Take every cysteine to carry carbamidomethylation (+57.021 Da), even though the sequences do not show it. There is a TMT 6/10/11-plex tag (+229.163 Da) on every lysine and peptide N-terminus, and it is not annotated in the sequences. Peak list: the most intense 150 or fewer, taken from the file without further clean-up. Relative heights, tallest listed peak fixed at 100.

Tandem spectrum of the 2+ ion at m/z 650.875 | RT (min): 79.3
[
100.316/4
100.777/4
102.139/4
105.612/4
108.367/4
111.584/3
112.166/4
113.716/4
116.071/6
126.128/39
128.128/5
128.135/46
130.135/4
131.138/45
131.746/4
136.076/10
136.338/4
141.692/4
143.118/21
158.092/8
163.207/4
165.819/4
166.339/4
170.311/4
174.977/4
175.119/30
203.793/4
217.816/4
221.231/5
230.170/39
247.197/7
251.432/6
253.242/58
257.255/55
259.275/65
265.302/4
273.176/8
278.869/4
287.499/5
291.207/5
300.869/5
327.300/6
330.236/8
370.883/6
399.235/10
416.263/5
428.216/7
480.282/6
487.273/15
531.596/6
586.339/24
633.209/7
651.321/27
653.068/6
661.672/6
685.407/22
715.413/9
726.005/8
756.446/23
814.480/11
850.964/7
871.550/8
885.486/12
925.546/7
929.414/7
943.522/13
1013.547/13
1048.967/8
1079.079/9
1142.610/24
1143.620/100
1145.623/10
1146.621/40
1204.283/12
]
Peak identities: 175.119 [y1 +R]; 416.263 [y3 +QL]; 715.413 [y6 +VAE]; 814.480 [y7 +V]; 943.522 [y8 +E]; 487.273 [b2 +QE]; 586.339 [b3 +V]; 685.407 [b4 +V]; 756.446 [b5 +A]; 885.486 [b6 +E]; 1013.547 [b7 +Q]; 158.092 [y1-NH3]; 399.235 [y3-NH3]; 330.236 [a1]; 428.216 [VAEQ internal]; 230.170 [intact tag]; 126.128 [reporter ion]; 128.128 [reporter ion]; 128.135 [reporter ion]; 130.135 [reporter ion]; 131.138 [reporter ion]
Putative peptide: QEVVAEQLR (99%)
Matched intensity: 38% | Protein: HECT-type E3 ubiquitin transferase (MGAL_10B066880, A0A8B6G1D3) | Protein's organism: Mytilus galloprovincialis | Measured neutral mass: 1299.735 Da | Order not fixed by the main ion series: none

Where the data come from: Organism(s): Mytilus galloprovincialis. Sample conditions: run type: fraction series; material: gills; mixed conditions: control, solvent control (acetone) and TDCPP 10 µg/L at 7 and 28 days; extract: high pH reversed-phase peptide fraction; fraction: fraction 2. The proteins were cleaved with trypsin. Instrument = LTQ Orbitrap Elite.